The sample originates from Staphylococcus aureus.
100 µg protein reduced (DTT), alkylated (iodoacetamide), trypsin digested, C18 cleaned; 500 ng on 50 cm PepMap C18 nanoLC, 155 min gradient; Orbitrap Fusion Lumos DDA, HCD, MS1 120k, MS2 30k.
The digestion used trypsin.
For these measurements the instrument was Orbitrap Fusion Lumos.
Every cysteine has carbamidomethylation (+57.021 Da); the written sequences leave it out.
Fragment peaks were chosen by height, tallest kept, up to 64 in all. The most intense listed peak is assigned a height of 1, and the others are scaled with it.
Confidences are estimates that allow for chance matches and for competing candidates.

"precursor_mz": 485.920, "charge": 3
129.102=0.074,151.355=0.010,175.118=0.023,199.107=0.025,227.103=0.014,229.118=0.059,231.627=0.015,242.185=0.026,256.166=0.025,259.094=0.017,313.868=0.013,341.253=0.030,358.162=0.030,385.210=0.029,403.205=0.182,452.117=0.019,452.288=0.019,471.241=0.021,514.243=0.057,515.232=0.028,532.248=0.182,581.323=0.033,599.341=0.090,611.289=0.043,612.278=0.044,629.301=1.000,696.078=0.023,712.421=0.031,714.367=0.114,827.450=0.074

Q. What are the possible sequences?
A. IKVEELDPENNR
Confidence: 0.99

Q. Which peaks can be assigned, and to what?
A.
175.118 → y(1)
199.107 → internal PE-CO
227.103 → internal PE
229.118 → internal VE
242.185 → b(2)
259.094 → internal EE
341.253 → b(3)
358.162 → internal VEE
403.205 → y(3)
452.288 → b(4)-H2O
471.241 → internal VEEL
514.243 → y(4)-H2O
532.248 → y(4)
581.323 → b(5)-H2O
599.341 → b(5)
611.289 → y(5)-H2O
612.278 → y(5)-NH3
629.301 → y(5)
712.421 → b(6)
827.450 → b(7)

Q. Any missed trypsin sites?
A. Missed cleavage count: 1; located after K2.

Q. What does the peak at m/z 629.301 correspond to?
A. The m/z 629.301 peak is y(5), meaning the last 5 residues (PENNR), charge 1+.

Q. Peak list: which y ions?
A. y1, y3, y4 and y5.

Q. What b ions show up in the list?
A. b2, b3, b5, b6 and b7.